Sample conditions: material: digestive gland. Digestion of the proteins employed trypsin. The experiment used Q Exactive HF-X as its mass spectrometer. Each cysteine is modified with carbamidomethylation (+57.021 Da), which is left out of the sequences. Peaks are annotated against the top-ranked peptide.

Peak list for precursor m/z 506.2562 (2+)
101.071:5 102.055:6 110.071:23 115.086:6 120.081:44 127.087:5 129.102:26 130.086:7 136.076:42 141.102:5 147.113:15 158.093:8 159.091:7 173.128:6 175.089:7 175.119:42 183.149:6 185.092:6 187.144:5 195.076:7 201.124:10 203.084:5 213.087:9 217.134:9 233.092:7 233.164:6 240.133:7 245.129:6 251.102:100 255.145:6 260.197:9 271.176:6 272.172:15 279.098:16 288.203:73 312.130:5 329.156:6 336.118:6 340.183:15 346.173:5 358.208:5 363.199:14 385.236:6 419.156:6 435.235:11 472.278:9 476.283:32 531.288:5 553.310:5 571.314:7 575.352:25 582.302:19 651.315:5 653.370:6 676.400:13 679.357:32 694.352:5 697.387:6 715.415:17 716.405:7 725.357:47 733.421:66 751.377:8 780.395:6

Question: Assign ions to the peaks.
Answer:
175.119,y1 +R
363.199,y3 +ST
476.283,y4 +I
575.352,y5 +V
676.400,y6 +T
733.421,y7 +G
279.098,b2 +DY
336.118,b3 +G
158.093,y1-NH3
346.173,y3-NH3
715.415,y7-H2O
358.208,y7-H2O(2+)
419.156,b4-H2O
251.102,a2
173.128,internal-TV-CO
201.124,internal-TV
136.076,imm(Y)

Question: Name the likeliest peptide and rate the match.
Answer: DYGTVISTR (confidence 99%)

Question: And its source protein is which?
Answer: RRM domain-containing protein (DPMN_063662, A0A9D4CAY4, Dreissena polymorpha), residues 141 to 149.

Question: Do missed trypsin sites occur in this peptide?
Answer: Count: 0.